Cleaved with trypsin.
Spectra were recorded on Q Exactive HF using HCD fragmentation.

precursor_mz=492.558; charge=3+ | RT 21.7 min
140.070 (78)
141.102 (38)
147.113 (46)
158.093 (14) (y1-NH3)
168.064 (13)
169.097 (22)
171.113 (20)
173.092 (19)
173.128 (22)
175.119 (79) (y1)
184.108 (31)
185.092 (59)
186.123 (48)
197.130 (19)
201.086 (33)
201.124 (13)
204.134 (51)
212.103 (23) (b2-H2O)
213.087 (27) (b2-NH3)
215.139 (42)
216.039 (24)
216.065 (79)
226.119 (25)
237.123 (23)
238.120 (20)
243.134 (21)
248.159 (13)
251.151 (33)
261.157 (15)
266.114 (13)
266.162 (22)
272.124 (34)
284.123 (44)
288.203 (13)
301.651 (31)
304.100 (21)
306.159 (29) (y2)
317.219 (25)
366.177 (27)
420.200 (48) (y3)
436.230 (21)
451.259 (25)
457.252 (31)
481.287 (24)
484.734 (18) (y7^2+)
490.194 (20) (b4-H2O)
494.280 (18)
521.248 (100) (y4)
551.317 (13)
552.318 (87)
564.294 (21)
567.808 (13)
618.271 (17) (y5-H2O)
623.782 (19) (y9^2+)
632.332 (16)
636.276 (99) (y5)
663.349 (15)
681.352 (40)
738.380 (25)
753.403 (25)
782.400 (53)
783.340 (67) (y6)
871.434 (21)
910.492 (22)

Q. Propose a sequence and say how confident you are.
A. QTYDK[Carbamidomethyl]FDTNMR
Chance of being right: 0.90

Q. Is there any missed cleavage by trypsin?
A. Missed cleavages: none.